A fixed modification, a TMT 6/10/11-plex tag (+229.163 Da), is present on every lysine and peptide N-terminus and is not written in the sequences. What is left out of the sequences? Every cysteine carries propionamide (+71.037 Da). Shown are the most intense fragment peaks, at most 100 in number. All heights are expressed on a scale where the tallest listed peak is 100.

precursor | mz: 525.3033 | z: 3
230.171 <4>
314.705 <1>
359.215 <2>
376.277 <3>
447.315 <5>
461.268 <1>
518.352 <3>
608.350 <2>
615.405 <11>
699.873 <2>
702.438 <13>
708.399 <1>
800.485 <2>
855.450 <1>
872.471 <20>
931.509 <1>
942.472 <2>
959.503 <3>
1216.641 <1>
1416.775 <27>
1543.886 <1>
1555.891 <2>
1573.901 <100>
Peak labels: 376.28 (y1), 447.32 (y2), 518.35 (y3), 615.41 (y4), 702.44 (y5), 608.35 (y9 2+), 359.22 (b1), 314.71 (b3 2+), 872.47 (b5), 959.50 (b6), 855.45 (b5-NH3), 942.47 (b6-NH3), 931.51 (a6), 1573.90 (precursor), 230.17 (tag ion)
Rank 1: ELREDSPAAK
Estimated confidence: high, 99%
Mods: only the fixed ones
Elemental formula: C62[13C]8H118N16[15N]2O22
Theoretical neutral mass: 1572.8877 Da
Bond coverage: 7 of 9
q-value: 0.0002
Taxon: Mus musculus
Precursor neutral mass: 1572.888 Da

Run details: This one is from Mus musculus. The sample: material: brain myelin; mixed conditions: wild type and FA2H knockout at 6, 13 and 17 months. Digestion enzyme: trypsin. Instrument of acquisition: LTQ Orbitrap Velos. These are deconvoluted peaks, so an ion of higher charge, the precursor included, can appear at its 1+ m/z.